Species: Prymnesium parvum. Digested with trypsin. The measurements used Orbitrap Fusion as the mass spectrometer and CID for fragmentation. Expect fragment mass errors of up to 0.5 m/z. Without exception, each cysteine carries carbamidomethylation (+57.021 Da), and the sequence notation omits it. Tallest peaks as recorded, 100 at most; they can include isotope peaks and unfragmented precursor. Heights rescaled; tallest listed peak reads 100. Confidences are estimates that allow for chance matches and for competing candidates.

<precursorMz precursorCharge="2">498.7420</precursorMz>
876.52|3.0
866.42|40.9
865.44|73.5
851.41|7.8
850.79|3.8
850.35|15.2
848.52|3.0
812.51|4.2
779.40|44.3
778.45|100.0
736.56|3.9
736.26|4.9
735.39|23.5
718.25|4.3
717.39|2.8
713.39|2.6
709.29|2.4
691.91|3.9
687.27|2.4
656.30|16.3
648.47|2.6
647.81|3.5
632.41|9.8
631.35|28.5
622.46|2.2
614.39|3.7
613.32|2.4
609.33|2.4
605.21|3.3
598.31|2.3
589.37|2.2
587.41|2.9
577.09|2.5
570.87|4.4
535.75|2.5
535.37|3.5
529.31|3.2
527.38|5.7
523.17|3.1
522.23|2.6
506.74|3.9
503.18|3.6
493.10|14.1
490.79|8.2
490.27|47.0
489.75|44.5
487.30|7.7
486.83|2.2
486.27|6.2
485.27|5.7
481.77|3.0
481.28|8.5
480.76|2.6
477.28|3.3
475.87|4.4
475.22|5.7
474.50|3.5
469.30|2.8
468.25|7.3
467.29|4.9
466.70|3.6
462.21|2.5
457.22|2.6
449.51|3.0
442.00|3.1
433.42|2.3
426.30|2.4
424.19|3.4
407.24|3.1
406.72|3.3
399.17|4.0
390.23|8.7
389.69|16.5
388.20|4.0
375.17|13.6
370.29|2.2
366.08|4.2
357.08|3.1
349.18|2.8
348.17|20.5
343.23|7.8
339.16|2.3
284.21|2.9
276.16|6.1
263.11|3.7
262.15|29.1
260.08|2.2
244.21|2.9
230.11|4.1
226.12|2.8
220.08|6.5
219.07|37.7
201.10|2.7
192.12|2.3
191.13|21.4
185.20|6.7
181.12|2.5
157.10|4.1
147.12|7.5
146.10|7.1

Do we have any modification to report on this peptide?
No modifications to list.

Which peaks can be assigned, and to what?
y1 +K: 147.12
y2 +D: 262.15
y3 +L: 375.17
y5 +QQ: 631.35
y6 +F: 778.45
y6++: 389.69
y7 +S: 865.44
b2 +MS: 219.07
b3 +F: 366.08
b6 +QQL: 735.39
b7 +D: 850.35
y4-H2O: 485.27
y4-NH3: 486.27
y5-H2O: 613.32
b2-H2O: 201.10
b3-H2O: 348.17
b5-NH3: 605.21
b6-H2O: 717.39
a2: 191.13
precursor-H2O++: 489.75
y5 M+1: 632.41
b6 M+1: 736.26
y6 M+1: 779.40
y7 M+1: 866.42

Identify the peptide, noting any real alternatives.
MSFQQLDK
Confidence: 99%
Competing matches: -

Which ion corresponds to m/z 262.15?
For m/z 262.15, the assignment is y2: the last 2 residues (DK), charge 1+.

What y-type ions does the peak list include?
y1, y2, y3, y5, y6 and y7.